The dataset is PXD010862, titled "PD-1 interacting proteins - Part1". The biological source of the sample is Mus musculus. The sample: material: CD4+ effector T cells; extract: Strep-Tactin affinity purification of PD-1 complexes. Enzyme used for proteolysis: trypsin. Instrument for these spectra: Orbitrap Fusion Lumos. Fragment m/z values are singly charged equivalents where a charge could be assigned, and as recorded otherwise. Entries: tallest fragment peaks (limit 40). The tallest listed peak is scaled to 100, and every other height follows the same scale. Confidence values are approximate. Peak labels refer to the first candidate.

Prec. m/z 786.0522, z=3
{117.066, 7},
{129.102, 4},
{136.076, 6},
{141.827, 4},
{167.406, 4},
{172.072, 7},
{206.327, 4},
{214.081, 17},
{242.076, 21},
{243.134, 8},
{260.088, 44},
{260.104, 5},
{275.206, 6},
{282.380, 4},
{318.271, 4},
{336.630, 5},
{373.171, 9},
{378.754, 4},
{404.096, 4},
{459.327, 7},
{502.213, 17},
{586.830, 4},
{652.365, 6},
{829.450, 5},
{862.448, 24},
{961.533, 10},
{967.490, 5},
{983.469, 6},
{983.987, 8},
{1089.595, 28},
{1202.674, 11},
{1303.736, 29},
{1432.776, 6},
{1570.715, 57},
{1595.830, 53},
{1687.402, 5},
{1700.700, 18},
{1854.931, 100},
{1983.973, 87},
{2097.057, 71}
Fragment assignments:
ion	m/z
y2	275.206
y4	459.327
y8	961.533
y9	1089.595
y10	1202.674
y11	1303.736
y11^2	652.365
y12	1432.776
y13	1595.830
y14^2	862.448
y15	1854.931
y16	1983.973
y17	2097.057
b2	260.088
b3	373.171
b4	502.213
y1-H2O	129.102
y16-NH3^2	983.987
b2-H2O	242.076
a1	117.066
internal LE	243.134
internal MQ	260.104
immonium Y	136.076
Possible peptides:
1. [+57.0215]-SDLEMQYETLQEELMALKK - more likely than not
2. SD[+57.0215]LEMQYETLQEELMALKK - less likely
The doubt is over which residue is modified.